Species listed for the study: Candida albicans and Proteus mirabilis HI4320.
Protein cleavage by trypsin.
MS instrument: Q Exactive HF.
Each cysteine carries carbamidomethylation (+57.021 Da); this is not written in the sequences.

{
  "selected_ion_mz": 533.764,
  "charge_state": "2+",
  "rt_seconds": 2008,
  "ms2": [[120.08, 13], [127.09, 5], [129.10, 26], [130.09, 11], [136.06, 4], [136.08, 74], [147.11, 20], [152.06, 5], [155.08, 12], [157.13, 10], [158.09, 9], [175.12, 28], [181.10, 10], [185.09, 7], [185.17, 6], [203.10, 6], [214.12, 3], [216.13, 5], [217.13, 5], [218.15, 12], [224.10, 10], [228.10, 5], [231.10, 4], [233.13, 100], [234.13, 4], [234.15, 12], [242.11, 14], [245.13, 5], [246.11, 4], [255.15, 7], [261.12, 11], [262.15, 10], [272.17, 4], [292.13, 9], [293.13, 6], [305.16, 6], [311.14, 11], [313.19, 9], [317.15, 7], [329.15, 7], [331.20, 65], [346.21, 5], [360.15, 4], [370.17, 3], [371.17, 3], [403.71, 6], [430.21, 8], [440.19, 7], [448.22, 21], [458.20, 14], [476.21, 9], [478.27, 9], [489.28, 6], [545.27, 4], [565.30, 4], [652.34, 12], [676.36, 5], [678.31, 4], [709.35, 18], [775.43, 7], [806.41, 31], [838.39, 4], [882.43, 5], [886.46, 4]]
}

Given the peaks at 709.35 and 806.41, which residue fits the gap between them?
Difference 97.06, in line with proline (P) (residue mass 97.05).

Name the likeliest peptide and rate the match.
1. PYPGSSFPSK, 0.99

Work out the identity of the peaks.
imm F 120.08, int(PG-CO) 127.09, y1-H2O 129.10, y1-NH3 130.09, imm Y 136.08, y1 147.11, int(PG) 155.08, int(PS) 185.09, y2-H2O 216.13, int(FP-CO) 217.13, int(PGS-H2O) 224.10, a2 233.13, y2 234.15, int(PGS) 242.11, int(FP) 245.13, b2 261.12, y3-H2O 313.19, int(PGSS) 329.15, y3 331.20, y8^2 403.71, int(PGSSF) 476.21, y4 478.27, y5 565.30, y6 652.34, y7 709.35, y8 806.41

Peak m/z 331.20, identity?
The peak at m/z 331.20 is y3: the last 3 residues (PSK), charge 1+.